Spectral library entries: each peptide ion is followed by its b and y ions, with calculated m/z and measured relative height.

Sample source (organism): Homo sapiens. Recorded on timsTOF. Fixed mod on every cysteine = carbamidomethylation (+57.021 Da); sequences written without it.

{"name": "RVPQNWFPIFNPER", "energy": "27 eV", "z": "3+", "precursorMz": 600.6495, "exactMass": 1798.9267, "peaks": [[391.2088,86,"b6^2"],[436.7349,84,"y7^2"],[464.7430,71,"b7^2"],[481.2881,77,"b4"],[510.2691,75,"y8^2"],[595.3311,49,"b5"],[662.3256,68,"y5"],[775.4097,73,"y6"],[781.4104,100,"b6"],[872.4625,55,"y7"],[928.4788,47,"b7"]]}

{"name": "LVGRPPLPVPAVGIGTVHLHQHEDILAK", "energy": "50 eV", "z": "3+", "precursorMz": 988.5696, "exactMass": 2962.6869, "peaks": [[444.3181,83,"y4"],[670.8571,97,"y11^2"],[733.4719,62,"b7"],[934.0129,63,"y17^2"],[953.5051,46,"y8"],[1090.5640,97,"y9"],[1116.1184,100,"y21^2"],[1253.7728,16,"b13"]]}

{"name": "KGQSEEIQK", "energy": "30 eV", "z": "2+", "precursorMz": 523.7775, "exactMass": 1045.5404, "peaks": [[314.1823,61,"b3"],[388.2554,29,"y3"],[401.2143,43,"b4"],[517.2980,19,"y4"],[646.3406,26,"y5"],[659.2995,29,"b6"],[733.3727,100,"y6"],[772.3835,54,"b7"],[861.4312,4,"y7"],[900.4421,4,"b8"],[918.4527,39,"y8"]]}

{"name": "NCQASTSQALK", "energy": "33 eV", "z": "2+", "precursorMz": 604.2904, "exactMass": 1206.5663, "peaks": [[260.1969,100,"y2"],[275.0808,47,"b2"],[474.1765,53,"b4"],[561.2086,27,"b5"],[647.3723,26,"y6"],[734.4043,46,"y7"],[805.4414,34,"y8"],[933.5000,40,"y9"],[1061.4680,25,"b10"],[1093.5306,7,"y10"]]}